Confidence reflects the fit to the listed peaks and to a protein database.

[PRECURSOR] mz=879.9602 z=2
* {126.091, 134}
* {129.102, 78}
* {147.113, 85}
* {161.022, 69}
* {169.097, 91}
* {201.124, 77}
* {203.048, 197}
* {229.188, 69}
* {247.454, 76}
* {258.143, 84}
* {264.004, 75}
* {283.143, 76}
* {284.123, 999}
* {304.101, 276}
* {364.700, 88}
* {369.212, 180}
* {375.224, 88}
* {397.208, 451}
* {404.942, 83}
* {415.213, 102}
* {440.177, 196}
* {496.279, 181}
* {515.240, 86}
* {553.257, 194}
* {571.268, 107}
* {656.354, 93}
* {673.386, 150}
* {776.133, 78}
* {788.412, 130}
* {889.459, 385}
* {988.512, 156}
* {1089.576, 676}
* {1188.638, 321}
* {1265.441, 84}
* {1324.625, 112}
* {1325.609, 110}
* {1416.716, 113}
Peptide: SSPADLVTVTDQK[Acetyl]VEK
Reliability: near certain, 99%
Other possibilities: -
Mods: acetylation on K13 | Formula: C75H127N19O29 | Theoretical neutral mass: 1757.9047 Da | Precursor mass error: +0.6 ppm | Intensity explained: 70% | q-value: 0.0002 | Order taken from the database: S1-L6, Q12-K13, V14-E15
Marked peaks: 147.113 y1, 375.224 y3, 673.386 y5, 788.412 y6, 889.459 y7, 988.512 y8, 1089.576 y9, 1188.638 y10, 571.268 b6, 129.102 y1-H2O, 258.143 y2-H2O, 656.354 y5-NH3, 440.177 b5-H2O, 553.257 b6-H2O, 169.097 internal PA, 201.124 internal VT, 284.123 internal PAD, 397.208 internal PADL, 515.240 internal TDQK[Acetyl], 126.091 immonium K(ac)-NH3

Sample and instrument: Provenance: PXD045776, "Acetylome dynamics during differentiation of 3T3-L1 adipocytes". Source species: Mus musculus. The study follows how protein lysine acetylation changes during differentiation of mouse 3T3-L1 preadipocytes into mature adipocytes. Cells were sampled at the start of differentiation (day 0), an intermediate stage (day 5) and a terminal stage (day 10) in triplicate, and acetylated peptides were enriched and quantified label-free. The sample: strain: 3T3-L1; material: differentiating adipocyte cells; extract: acetyl-lysine peptide immunoaffinity enrichment. Digestion was done with trypsin. Spectra were acquired on Q Exactive HF.